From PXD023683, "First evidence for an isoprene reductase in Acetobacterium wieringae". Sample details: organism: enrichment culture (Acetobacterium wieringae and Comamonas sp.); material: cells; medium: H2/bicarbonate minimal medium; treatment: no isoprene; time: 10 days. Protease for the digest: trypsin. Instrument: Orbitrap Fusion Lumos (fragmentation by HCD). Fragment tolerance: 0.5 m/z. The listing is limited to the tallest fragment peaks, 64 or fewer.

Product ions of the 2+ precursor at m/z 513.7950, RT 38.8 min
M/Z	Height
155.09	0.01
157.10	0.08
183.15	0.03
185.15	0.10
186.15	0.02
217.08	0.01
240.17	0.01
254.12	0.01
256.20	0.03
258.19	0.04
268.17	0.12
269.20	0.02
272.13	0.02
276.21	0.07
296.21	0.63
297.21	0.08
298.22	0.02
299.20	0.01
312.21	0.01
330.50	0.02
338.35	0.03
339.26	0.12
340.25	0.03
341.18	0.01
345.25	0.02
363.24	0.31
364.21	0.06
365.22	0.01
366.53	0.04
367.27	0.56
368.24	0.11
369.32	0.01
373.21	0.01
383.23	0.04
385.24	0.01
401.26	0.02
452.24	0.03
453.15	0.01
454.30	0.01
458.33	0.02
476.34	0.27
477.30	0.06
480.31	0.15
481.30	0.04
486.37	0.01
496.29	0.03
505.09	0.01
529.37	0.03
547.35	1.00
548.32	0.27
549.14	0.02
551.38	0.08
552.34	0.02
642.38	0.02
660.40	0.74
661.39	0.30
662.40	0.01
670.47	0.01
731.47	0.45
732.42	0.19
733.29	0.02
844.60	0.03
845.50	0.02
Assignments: 276.21 = y2, 363.24 = y3, 476.34 = y4, 547.35 = y5, 660.40 = y6, 731.47 = y7, 844.60 = y8, 183.15 = b2, 296.21 = b3, 367.27 = b4, 480.31 = b5, 551.38 = b6, 258.19 = y2-H2O, 345.25 = y3-H2O, 529.37 = y5-H2O, 642.38 = y6-H2O, 268.17 = a3, 339.26 = a4, 364.21 = y3 isotope, 368.24 = b4 isotope, 477.30 = y4 isotope, 481.30 = b5 isotope, 548.32 = y5 isotope, 552.34 = b6 isotope, 661.39 = y6 isotope, 732.42 = y7 isotope, 845.50 = y8 isotope
Proposed peptides:
- [Gln->pyro-Glu]-QALALALSEK (confidence 0.99)
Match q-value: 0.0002
Neutral mass: 1025.575 Da
Order not shown by the fragments: Q1-A2, E9-K10